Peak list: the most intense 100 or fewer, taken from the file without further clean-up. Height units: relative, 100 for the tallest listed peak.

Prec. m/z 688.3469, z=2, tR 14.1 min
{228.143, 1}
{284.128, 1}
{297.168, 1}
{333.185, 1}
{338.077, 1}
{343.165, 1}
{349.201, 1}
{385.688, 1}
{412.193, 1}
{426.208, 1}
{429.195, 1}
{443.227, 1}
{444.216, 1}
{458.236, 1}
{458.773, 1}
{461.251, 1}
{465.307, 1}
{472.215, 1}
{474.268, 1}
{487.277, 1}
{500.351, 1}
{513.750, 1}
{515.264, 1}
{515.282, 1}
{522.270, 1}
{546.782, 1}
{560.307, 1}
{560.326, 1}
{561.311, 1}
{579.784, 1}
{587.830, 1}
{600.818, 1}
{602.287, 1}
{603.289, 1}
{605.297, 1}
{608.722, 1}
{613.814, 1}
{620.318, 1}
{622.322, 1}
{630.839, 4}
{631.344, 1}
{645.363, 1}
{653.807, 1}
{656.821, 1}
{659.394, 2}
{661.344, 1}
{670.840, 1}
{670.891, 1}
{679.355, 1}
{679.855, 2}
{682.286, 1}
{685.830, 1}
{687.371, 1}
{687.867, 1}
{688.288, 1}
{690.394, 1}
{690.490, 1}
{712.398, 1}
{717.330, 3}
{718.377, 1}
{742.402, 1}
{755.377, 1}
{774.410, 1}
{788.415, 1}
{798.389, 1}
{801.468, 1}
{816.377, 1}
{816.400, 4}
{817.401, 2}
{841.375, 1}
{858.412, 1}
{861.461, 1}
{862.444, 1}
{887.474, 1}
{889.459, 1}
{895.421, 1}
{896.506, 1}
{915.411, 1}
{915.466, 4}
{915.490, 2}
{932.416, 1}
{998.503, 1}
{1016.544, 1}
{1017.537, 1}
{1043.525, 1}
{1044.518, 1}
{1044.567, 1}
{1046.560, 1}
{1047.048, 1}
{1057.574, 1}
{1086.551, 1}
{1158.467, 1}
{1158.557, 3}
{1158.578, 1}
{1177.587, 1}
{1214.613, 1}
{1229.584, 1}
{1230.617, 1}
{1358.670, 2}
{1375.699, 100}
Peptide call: DSVGRSDVVQDAK, 0.90
PTMs: none
Elemental formula: C55H94N18O23
Monoisotopic mass: 1374.6739 Da
Share of listed intensity explained: 78%
Backbone bonds with an ion: 10 of 12
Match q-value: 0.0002
Observed mass: 1374.679 Da
Residues the ladder does not order: S2-G4
Peak assignments: 333.185 -> y3, 560.307 -> y5, 774.410 -> y7, 1017.537 -> y9, 630.839 -> y12²⁺, 515.264 -> b5, 717.330 -> b7, 816.400 -> b8, 915.466 -> b9, 458.236 -> b9²⁺, 1043.525 -> b10, 522.270 -> b10²⁺, 1158.557 -> b11, 579.784 -> b11²⁺, 1229.584 -> b12, 443.227 -> y4-H2O, 444.216 -> y4-NH3, 622.322 -> y12-NH3²⁺, 284.128 -> b3-H2O, 798.389 -> b8-H2O, 513.750 -> b10-NH3²⁺, 887.474 -> a9, 679.355 -> parent-H2O²⁺, 1375.699 -> parent, 631.344 -> y12²⁺ M+1, 817.401 -> b8 M+1

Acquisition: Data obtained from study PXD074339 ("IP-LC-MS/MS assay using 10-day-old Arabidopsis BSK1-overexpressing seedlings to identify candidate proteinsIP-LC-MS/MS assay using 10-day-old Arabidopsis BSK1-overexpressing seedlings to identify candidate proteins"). The sample under study is from Arabidopsis thaliana. Sample details: material: seedlings; time: 10 days; extract: anti-GFP immunoprecipitation. The proteins were cleaved with trypsin. Instrument: timsTOF Pro, CID.